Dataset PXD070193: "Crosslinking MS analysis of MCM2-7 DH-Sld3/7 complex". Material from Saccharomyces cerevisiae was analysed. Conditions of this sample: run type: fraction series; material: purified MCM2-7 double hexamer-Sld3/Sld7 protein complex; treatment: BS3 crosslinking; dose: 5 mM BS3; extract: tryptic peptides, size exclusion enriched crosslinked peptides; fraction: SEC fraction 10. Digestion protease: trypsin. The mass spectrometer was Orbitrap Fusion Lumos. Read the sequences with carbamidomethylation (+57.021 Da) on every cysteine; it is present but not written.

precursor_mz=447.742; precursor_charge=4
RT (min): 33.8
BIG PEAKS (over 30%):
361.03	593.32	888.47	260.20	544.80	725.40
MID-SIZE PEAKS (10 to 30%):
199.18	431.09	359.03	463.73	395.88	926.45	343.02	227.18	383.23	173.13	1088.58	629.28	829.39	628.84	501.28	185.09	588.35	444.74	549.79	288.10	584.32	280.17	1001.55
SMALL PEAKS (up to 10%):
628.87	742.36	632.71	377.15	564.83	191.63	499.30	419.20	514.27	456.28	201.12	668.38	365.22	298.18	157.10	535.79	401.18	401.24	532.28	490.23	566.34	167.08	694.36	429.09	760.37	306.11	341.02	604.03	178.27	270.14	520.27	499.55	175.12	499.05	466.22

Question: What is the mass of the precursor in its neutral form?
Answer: It comes to 1786.939 Da, via (m/z − 1.00728) × 4.

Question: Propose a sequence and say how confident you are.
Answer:
1) IISSMAPSIYGHRDIK (99%)

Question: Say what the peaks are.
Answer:
| m/z | ion |
|---|---|
| 157.10 | internal PS-CO |
| 167.08 | internal PS-H2O |
| 173.13 | internal IS-CO |
| 185.09 | internal PS |
| 199.18 | a2+ |
| 201.12 | internal IS |
| 227.18 | b2+ |
| 260.20 | y2+ |
| 280.17 | internal PSI-H2O |
| 288.10 | internal SSM-H2O |
| 298.18 | internal PSI |
| 306.11 | internal SSM |
| 377.15 | internal SSMA |
| 383.23 | b4-H2O+ |
| 395.88 | y10+++ |
| 401.24 | b4+ |
| 419.20 | internal ISSM |
| 444.74 | y7++ |
| 466.22 | internal GHRD |
| 501.28 | y8++ |
| 514.27 | b5-H2O+ |
| 532.28 | b5+ |
| 535.79 | y9-H2O++ |
| 544.80 | y9++ |
| 584.32 | y10-H2O++ |
| 593.32 | y10++ |
| 628.84 | y11++ |
| 668.38 | y5+ |
| 694.36 | y12++ |
| 725.40 | y6+ |
| 888.47 | y7+ |
| 1001.55 | y8+ |
| 1088.58 | y9+ |

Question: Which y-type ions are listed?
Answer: y2, y5, y6, y7, y8, y9, y10, y11 and y12.

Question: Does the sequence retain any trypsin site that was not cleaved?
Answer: The missed-cleavage count is 1, with no cut after R13.